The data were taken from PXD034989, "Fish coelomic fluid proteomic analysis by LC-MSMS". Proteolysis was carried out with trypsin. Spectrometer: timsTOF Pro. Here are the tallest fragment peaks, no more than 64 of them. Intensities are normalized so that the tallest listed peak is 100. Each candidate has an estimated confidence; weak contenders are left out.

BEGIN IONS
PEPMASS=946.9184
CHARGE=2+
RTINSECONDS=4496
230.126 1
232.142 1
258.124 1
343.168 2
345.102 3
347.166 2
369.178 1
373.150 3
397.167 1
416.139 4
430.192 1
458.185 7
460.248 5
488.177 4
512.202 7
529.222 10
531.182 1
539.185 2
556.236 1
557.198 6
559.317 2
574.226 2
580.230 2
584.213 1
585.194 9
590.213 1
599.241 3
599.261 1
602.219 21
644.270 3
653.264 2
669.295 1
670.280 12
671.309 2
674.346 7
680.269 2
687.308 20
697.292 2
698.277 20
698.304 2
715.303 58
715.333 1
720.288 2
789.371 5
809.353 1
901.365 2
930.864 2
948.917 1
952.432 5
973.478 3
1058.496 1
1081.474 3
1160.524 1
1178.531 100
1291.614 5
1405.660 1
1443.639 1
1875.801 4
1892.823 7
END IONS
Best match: AWDDNIPEYDDVLDGR
Posterior probability: 99%
PTMs: none | Molecular formula: C82H117N21O31 | Theoretical neutral mass: 1891.8224 Da | Precursor error: -0.1 ppm | Matched intensity: 78%
Annotated peaks: 1178.53 is y_10, 715.30 is b_6, 602.22 is b_5, 687.31 is a_6, 698.28 is b_6-NH3, 585.19 is b_5-NH3, 1892.82 is precursor, 674.35 is y_6, 458.19 is int. DDNI, 789.37 is y_7, 1291.61 is y_11, 952.43 is y_8, 460.25 is y_4, 488.18 is b_4, 1081.47 is y_9, 345.10 is int. DDN, 373.15 is b_3, 559.32 is y_5, 347.17 is y_3, 574.23 is a_5, 697.29 is b_6-H2O, 1160.52 is y_10-H2O, 232.14 is y_2, 584.21 is b_5-H2O, 531.18 is int. WDDN, 809.35 is y_14-H2O++, 230.13 is a_2, 1405.66 is y_12, 258.12 is b_2